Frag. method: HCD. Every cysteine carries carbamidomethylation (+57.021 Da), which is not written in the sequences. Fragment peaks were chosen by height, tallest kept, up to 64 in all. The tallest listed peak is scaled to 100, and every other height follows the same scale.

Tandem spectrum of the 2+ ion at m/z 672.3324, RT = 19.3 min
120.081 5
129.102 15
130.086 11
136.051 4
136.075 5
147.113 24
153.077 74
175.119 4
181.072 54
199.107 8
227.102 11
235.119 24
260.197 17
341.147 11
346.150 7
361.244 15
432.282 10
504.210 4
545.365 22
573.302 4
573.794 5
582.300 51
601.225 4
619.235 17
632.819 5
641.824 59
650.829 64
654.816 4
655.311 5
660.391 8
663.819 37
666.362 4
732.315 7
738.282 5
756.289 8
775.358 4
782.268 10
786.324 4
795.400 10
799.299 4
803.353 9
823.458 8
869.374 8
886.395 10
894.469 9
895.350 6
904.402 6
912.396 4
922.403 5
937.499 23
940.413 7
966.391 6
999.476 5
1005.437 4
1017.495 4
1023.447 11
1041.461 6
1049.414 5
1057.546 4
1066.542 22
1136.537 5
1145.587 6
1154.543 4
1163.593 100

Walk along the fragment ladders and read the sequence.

The neutral mass calculated from the precursor m/z 672.3324 and charge 2+ is 1342.650 Da.

y series | from C-terminus | start H2O + H+ (19.018):
y1 147.113: +128.095 = K
y2 260.197: +113.084 = L/I
y3 361.244: +101.047 = T
y4 432.282: +71.038 = A
y5 545.365: +113.083 = L/I
y6 660.391: +115.026 = D
y7 823.458: +163.067 = Y
y8 937.499: +114.041 = N
y9 1066.542: +129.043 = E
y10 1163.593: +97.051 = P
MH+ exceeds the last y ion by 180.06, corresponding to H with the terminal +43.01

b ladder, starting at 1.007 for a proton, read from the N-terminus:
b1 181.072: +180.065 = H with the terminal +43.01
b? 799.299: +618.227 = unidentified residues

Matched peptide: [Carbamyl]-HPENYDLATLK. Calculated mass: 1342.652 Da. Caveat: nothing in these steps tells L from I.

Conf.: secure
Labelled peaks:
147.113	y1
260.197	y2
361.244	y3
432.282	y4
545.365	y5
660.391	y6
823.458	y7
937.499	y8
1066.542	y9
1163.593	y10
582.300	y10 2+
181.072	b1
799.299	b6
129.102	y1-H2O
130.086	y1-NH3
1145.587	y10-H2O
782.268	b6-NH3
895.350	b7-NH3
966.391	b8-NH3
153.077	a1
663.819	p-NH3 2+
199.107	internal-PE-CO
227.102	internal-PE
341.147	internal-PEN
504.210	internal-PENY
619.235	internal-PENYD
732.315	internal-PENYDL
136.075	imm. Y